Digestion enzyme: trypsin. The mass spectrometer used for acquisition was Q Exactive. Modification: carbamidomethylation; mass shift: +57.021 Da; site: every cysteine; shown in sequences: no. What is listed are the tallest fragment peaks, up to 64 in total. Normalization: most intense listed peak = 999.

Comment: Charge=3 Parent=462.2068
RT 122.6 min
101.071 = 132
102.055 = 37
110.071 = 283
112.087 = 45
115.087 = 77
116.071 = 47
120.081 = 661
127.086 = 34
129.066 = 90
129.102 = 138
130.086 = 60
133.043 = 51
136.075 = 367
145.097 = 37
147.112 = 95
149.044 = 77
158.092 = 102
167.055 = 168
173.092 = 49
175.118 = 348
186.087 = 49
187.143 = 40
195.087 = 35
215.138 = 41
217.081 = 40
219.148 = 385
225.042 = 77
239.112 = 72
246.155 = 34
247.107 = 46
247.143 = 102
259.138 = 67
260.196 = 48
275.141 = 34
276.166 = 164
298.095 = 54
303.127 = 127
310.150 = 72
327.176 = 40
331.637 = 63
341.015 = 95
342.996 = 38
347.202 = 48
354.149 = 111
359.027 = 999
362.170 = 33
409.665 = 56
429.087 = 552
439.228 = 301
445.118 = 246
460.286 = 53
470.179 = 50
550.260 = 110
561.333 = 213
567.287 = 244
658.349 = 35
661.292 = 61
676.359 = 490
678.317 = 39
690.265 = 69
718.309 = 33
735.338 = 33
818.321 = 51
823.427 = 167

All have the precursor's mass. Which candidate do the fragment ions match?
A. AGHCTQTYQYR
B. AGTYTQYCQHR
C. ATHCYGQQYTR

The answer is C, ATHCYGQQYTR. Ion matches (b and y): 2 for A, 2 for B and 10 for C.

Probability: 0.99
Peaks accounted for: 101.071 [immonium Q], 110.071 [immonium H], 112.087 [immonium R-NH3], 133.043 [immonium C(cam)], 136.075 [immonium Y], 145.097 [a2], 158.092 [y1-NH3], 173.092 [b2], 175.118 [y1], 259.138 [y2-NH3], 275.141 [y4-H2O^2+], 276.166 [y2], 310.150 [b3], 409.665 [b7^2+], 439.228 [y3], 470.179 [b4], 550.260 [y4-NH3], 567.287 [y4], 678.317 [y5-NH3], 690.265 [b6], 735.338 [y6-NH3], 818.321 [b7]
Likely also present: VFDTLTAR/2 at m/z 461.75, with 246.155 [y2], 247.143 [b2], 347.202 [y3], 362.170 [b3], 460.286 [y4], 561.333 [y5], 676.359 [y6], 823.427 [y7]